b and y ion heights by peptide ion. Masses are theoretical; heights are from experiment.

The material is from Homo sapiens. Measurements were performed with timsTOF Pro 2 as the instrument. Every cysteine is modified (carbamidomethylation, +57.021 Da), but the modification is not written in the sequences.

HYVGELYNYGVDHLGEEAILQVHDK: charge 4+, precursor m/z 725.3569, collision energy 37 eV
(262.140,422) [y2]
(399.199,557) [y3]
(570.261,234) [b9²⁺]
(586.262,159) [b5]
(598.772,487) [b10²⁺]
(626.326,467) [y5]
(699.346,999) [b6]
(739.410,482) [y6]
(852.494,507) [y7]
(859.402,512) [b15²⁺]
(862.409,353) [b7]
(880.452,467) [y16²⁺]
(923.531,358) [y8]
(961.984,412) [y17²⁺]
(976.452,398) [b8]
(988.445,418) [b17²⁺]
(1023.963,308) [b18²⁺]
(1052.573,234) [y9]
(1080.505,398) [b19²⁺]
(1221.600,278) [y21²⁺]
(1238.638,288) [y11]
(1351.722,199) [y12]

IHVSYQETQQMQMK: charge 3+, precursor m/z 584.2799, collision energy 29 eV
(278.153,598) [y2]
(350.219,635) [b3]
(364.690,570) [b6²⁺]
(397.188,318) [y6²⁺]
(406.212,350) [y3]
(437.251,467) [b4]
(537.252,770) [y4]
(543.764,556) [b9²⁺]
(600.314,462) [b5]
(665.311,752) [y5]
(673.314,490) [b11²⁺]
(701.310,364) [y11²⁺]
(728.373,182) [b6]
(737.343,42) [b12²⁺]
(793.370,383) [y6]
(857.415,453) [b7]
(894.417,999) [y7]
(958.463,373) [b8]
(1023.460,210) [y8]
(1086.521,313) [b9]
(1214.580,238) [b10]

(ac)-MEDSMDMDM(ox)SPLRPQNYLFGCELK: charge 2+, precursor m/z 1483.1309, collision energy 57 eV
(505.160,977) [b4]
(549.270,786) [y4]
(606.292,977) [y5]
(751.227,303) [b6]
(753.360,696) [y6]
(866.444,909) [y7]
(997.295,999) [b8]
(1029.507,270) [y8]
(1368.662,528) [y11]

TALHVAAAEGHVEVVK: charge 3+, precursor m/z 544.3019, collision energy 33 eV
(286.176,208) [b3]
(355.713,685) [y6²⁺]
(384.224,305) [y7²⁺]
(423.235,380) [b4]
(448.745,389) [y8²⁺]
(474.292,362) [y4]
(484.264,504) [y9²⁺]
(519.783,389) [y10²⁺]
(522.303,605) [b5]
(529.773,712) [b11²⁺]
(555.301,455) [y11²⁺]
(573.361,411) [y5]
(579.307,999) [b12²⁺]
(593.341,411) [b6]
(604.835,477) [y12²⁺]
(643.828,915) [b13²⁺]
(664.378,88) [b7]
(673.365,438) [y13²⁺]
(693.362,416) [b14²⁺]
(710.420,402) [y6]
(729.907,318) [y14²⁺]
(735.415,314) [b8]
(767.441,292) [y7]
(864.457,234) [b9]
(896.484,946) [y8]
(921.479,248) [b10]
(967.521,385) [y9]
(1038.558,164) [y10]
(1109.595,270) [y11]
(1157.606,190) [b12]
(1208.663,172) [y12]
(1345.722,261) [y13]

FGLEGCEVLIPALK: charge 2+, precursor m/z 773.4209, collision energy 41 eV
(260.197,203) [y2]
(318.181,517) [b3]
(331.234,447) [y3]
(428.287,331) [y4]
(447.224,424) [b4]
(504.245,314) [b5]
(541.371,548) [y5]
(654.455,455) [y6]
(664.276,88) [b6]
(753.523,230) [y7]
(793.319,345) [b7]
(882.566,999) [y8]
(892.387,274) [b8]
(1005.471,323) [b9]
(1042.597,279) [y9]
(1099.618,548) [y10]
(1118.555,345) [b10]
(1215.608,208) [b11]
(1228.661,385) [y11]
(1286.645,230) [b12]
(1398.766,93) [y13]

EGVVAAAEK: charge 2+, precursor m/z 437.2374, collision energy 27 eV
(286.140,676) [b3]
(347.193,977) [y3]
(418.230,419) [y4]
(489.267,353) [y5]
(588.335,999) [y6]
(687.404,514) [y7]
(744.425,353) [y8]

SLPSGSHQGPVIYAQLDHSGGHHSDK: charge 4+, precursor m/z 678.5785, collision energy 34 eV
(349.172,682) [y3]
(481.215,880) [y9²⁺]
(659.300,860) [y12²⁺]
(680.311,752) [y6]
(694.819,950) [y13²⁺]
(776.350,732) [y14²⁺]
(824.365,653) [y8]
(851.401,307) [b9]
(882.427,801) [y16²⁺]
(930.953,682) [y17²⁺]
(959.464,594) [y18²⁺]
(1076.450,495) [y10]
(1092.022,999) [y20²⁺]
(1317.593,455) [y12]